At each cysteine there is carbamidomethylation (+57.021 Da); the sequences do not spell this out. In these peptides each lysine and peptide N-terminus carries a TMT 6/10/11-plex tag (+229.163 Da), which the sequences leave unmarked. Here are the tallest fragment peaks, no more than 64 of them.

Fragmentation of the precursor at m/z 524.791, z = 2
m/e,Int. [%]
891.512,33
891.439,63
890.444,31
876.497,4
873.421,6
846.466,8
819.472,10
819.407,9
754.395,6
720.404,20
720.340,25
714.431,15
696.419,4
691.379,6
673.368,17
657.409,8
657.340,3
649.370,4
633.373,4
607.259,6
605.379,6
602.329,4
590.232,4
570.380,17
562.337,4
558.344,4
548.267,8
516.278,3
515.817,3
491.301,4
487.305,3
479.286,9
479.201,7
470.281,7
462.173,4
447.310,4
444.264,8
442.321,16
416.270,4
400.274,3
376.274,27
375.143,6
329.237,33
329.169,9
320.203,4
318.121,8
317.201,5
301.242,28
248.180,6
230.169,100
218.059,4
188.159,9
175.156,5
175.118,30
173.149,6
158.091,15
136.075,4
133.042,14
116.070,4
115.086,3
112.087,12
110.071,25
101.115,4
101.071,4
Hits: {"VLQSGCR": "secure"}
Molecular formula: C40[13C]4H78N13[15N]O13S; Theoretical neutral mass: 1047.5698 Da; Matched intensity: 47%; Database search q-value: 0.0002; Observed mass: 1047.567 Da; Stretches of unproven order: none
Interpreted peaks: 175.118: y1, 479.201: y4, 607.259: y5, 720.340: y6, 329.237: b1, 442.321: b2, 570.380: b3, 657.409: b4, 714.431: b5, 158.091: y1-NH3, 318.121: y2-NH3, 375.143: y3-NH3, 462.173: y4-NH3, 590.232: y5-NH3, 696.419: b5-H2O, 301.242: a1, 516.278: prec-NH3^2, 101.071: immonium Q, 112.087: immonium R-NH3, 133.042: immonium C(cam), 230.169: cleaved tag

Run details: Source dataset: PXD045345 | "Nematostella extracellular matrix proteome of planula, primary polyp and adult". organism=Nematostella vectensis. Recorded for this sample: material: decellularized mesoglea (extracellular matrix). The proteins underwent trypsin digestion. Instrument: Q Exactive.